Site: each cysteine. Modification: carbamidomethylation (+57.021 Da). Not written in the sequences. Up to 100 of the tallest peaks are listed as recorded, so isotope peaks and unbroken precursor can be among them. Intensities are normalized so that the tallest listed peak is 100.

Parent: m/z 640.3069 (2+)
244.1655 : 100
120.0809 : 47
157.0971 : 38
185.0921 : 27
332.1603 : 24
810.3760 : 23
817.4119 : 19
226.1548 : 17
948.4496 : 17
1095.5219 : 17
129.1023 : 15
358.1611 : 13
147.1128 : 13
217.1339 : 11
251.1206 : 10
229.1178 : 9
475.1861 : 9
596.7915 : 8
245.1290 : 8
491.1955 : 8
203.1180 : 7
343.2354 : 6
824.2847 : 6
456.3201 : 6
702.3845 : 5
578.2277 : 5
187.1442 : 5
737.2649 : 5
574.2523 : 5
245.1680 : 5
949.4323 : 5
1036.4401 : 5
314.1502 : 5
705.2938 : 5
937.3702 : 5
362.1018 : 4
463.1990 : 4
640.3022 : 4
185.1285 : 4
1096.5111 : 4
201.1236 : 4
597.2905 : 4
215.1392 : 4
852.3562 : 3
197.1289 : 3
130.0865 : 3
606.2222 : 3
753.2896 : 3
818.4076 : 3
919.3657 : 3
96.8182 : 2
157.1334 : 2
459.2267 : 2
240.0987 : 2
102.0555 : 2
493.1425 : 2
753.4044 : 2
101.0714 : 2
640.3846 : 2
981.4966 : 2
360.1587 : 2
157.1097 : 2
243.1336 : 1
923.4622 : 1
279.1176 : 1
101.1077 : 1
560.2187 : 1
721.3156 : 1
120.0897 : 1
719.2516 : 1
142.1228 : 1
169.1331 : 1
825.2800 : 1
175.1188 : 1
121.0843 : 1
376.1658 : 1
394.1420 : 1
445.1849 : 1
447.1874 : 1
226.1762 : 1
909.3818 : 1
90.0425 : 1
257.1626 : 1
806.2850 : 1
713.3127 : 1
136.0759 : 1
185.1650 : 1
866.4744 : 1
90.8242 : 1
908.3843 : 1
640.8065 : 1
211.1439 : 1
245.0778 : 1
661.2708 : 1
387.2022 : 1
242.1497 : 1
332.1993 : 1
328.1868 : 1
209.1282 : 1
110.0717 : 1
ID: SPFMDMDLVPK (99%)
Formula: C57H90N12O17S2; Theoretical neutral mass: 1278.5988 Da; Precursor mass error: +0.3 ppm; Measured neutral mass: 1278.599 Da; Order not fixed by the main ion series: M6-D7
Fragment ions: y1+ at 147.1128, y2+ at 244.1655, y3+ at 343.2354, y4+ at 456.3201, y6+ at 702.3845, y7+ at 817.4119, y8+ at 948.4496, y9+ at 1095.5219, y10++ at 596.7915, b2+ at 185.0921, b3+ at 332.1603, b4+ at 463.1990, b5+ at 578.2277, b8+ at 937.3702, b9+ at 1036.4401, y1-H2O+ at 129.1023, y1-NH3+ at 130.0865, y2-H2O+ at 226.1548, b3-H2O+ at 314.1502, b4-H2O+ at 445.1849, b5-H2O+ at 560.2187, b7-H2O+ at 806.2850, b8-H2O+ at 919.3657, a2+ at 157.0971, a8+ at 909.3818, parent++ at 640.3022, int. VP-CO at 169.1331, int. VP at 197.1289, int. DL-CO at 201.1236, int. PF-CO at 217.1339, int. DL at 229.1178, int. PF at 245.1290, int. FM-CO at 251.1206, int. FM at 279.1176, int. DLV at 328.1868, int. MDL at 360.1587, int. DMD at 362.1018, int. PFM at 376.1658, int. FMD at 394.1420, int. MDLV at 459.2267, int. DMDL at 475.1861, int. PFMD at 491.1955, int. MDMD at 493.1425, int. PFMDMD at 737.2649, immonium K at 101.1077, immonium F at 120.0809, immonium F 13C at 121.0843, y2+ 13C at 245.1680, y10++ 13C at 597.2905, parent++ 13C at 640.8065

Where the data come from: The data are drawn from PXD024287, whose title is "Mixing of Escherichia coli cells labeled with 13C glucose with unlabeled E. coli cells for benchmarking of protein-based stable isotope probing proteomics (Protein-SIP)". organism=Escherichia coli. Sample details: strain: K-12; material: cell pellet; medium: M9 minimal medium with glucose. The digest was prepared with trypsin. These are HCD spectra acquired on Q Exactive Plus.